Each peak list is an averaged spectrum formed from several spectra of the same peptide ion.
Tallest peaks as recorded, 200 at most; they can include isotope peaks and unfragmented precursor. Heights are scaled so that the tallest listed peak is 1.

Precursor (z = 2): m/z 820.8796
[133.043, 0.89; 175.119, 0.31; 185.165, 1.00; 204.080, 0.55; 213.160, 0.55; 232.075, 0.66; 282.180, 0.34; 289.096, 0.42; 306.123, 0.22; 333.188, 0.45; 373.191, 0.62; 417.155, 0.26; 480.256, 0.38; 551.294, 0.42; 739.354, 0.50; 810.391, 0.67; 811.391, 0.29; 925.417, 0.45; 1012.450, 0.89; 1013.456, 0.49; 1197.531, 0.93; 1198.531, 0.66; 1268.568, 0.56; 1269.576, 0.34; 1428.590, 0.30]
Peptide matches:
1. VIC[Carbamidomethyl]AGQSDAGMAFSAR (0.99)
Monoisotopic mass: 1639.7447 Da
Backbone bonds with an ion: 11 of 15
Protein's organism: Escherichia coli
Order taken from the database: V1-I2, G5-Q6, G10-M11, S14-A15
Labelled peaks:
mz,ion
133.043,immonium C(cam)
175.119,y(1)
185.165,a(2)
204.080,C[Carbamidomethyl]A-CO internal
213.160,b(2)
232.075,C[Carbamidomethyl]A internal
289.096,C[Carbamidomethyl]AG internal
333.188,y(3)
373.191,b(3)
417.155,C[Carbamidomethyl]AGQ internal
480.256,y(4)
551.294,y(5)
739.354,y(7)
810.391,y(8)
811.391,y(8) iso1
925.417,y(9)
1012.450,y(10)
1013.456,y(10) iso1
1197.531,y(12)
1198.531,y(12) iso1
1268.568,y(13)
1269.576,y(13) iso1
1428.590,y(14)

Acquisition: The sample derives from Escherichia coli. Acquired with HCD fragmentation.